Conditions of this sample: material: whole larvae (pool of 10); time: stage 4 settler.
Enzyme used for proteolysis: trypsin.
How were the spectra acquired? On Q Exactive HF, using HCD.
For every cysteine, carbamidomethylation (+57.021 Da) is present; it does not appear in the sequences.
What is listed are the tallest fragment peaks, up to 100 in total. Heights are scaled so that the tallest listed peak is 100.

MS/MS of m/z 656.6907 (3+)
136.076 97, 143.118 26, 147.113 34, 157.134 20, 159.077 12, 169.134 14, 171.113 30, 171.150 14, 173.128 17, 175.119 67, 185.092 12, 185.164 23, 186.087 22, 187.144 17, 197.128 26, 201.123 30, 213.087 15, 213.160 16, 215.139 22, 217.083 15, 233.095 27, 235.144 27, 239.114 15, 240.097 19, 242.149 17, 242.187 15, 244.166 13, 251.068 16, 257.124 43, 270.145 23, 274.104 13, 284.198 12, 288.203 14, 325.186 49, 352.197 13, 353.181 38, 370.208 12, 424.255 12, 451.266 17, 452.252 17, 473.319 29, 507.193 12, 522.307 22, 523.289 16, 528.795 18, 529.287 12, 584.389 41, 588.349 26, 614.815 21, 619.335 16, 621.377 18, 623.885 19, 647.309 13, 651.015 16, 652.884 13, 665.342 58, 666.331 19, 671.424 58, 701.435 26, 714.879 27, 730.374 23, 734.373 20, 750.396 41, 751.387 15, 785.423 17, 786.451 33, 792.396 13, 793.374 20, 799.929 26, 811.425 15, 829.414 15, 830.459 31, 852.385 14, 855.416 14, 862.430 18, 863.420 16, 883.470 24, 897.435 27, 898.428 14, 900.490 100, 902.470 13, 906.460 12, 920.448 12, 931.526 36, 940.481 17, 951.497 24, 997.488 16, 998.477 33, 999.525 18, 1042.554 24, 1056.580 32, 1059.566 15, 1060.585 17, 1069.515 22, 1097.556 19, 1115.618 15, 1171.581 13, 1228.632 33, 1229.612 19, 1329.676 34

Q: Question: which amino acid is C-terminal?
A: Residue: arginine (R).

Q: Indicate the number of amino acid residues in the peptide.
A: The peptide is 20 residues long.

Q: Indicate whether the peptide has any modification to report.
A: Modifications to report: none.

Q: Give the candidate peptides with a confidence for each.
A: QGAIVAVTGDGVNDSPALKR
P(correct): 0.99
Alternatives: -

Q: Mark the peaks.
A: y1 at 175.119; b2 at 186.087; b3-H2O at 239.114; b3-NH3 at 240.097; internal GAI at 242.149; b3 at 257.124; internal TGD at 274.104; internal AIV at 284.198; b4-H2O at 352.197; b4-NH3 at 353.181; b4 at 370.208; b5-H2O at 451.266; b5-NH3 at 452.252; b6-H2O at 522.307; b6-NH3 at 523.289; y10++ at 528.795; y5 at 584.389; y12++ at 614.815; b7-H2O at 621.377; p-NH3+++ at 651.015; y13++ at 665.342; y6 at 671.424; y14++ at 714.879; y15++ at 750.396; y7 at 786.451; y16++ at 799.929; y8-NH3 at 883.470; y8 at 900.490; b11-H2O at 951.497; y10 at 1056.580; y12 at 1228.632; y13 at 1329.676
Looks chimeric with: LKSDTM[Oxidation]TLQTEIDGLKR, 3+, precursor 655.68. Ions: b2 at 242.187; y4 at 473.319; y5 at 588.349; y6 at 701.435; b7 at 793.374; b8 at 906.460; y8 at 931.526